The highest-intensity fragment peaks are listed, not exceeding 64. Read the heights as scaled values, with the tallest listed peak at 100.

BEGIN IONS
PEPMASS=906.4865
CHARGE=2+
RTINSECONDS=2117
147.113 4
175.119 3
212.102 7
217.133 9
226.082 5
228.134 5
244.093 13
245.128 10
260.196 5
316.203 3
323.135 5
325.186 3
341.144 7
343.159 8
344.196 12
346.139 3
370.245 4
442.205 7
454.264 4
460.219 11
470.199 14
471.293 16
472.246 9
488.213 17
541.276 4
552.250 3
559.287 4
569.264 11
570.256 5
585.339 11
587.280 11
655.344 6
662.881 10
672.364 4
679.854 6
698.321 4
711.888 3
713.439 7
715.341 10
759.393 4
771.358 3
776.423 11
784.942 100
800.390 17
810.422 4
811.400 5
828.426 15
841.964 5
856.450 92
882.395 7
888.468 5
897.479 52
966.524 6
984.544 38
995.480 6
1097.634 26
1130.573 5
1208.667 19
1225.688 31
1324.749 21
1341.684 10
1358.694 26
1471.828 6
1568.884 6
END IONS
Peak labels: y(1) = 147.113, y(2) = 260.196, y(4) = 471.293, y(5) = 585.339, y(6) = 672.364, y(7) = 759.393, y(8) = 856.450, y(9) = 984.544, y(10) = 1097.634, y(11) = 1225.688, y(12) = 1324.749, y(12)^2+ = 662.881, y(13) = 1471.828, y(14) = 1568.884, y(14)^2+ = 784.942, y(15)^2+ = 841.964, b(2) = 244.093, b(3) = 341.144, b(4) = 488.213, b(5) = 587.280, b(6) = 715.341, b(7) = 828.426, b(12) = 1341.684, y(4)-NH3 = 454.264, y(6)-NH3 = 655.344, y(9)-H2O = 966.524, y(11)-NH3 = 1208.667, y(14)-NH3^2+ = 776.423, b(2)-H2O = 226.082, b(3)-H2O = 323.135, b(4)-H2O = 470.199, b(5)-H2O = 569.264, b(5)-NH3 = 570.256, b(6)-NH3 = 698.321, b(7)-H2O = 810.422, b(7)-NH3 = 811.400, a(4) = 460.219, a(5) = 559.287, prec-H2O^2+ = 897.479, internal-NP = 212.102, internal-PF-CO = 217.133, internal-VQ = 228.134, internal-PF = 245.128, internal-PNL = 325.186, internal-PFV = 344.196, internal-QLK = 370.245
Top hit: ENPFVQLKPSSNPNLK (confidence 0.99)
Chemical formula: C81H130N22O25
Theoretical neutral mass: 1810.9577 Da
Error: +0.4 ppm
Share of listed intensity explained: 84%
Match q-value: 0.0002
Measured neutral mass: 1810.958 Da

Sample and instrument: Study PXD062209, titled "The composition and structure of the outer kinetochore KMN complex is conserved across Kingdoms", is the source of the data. The sample material stems from Arabidopsis thaliana. Sample details: material: cell suspension culture; extract: GSrhino affinity purification, on-bead digest. Digestion of the proteins employed trypsin. The data come from Q Exactive.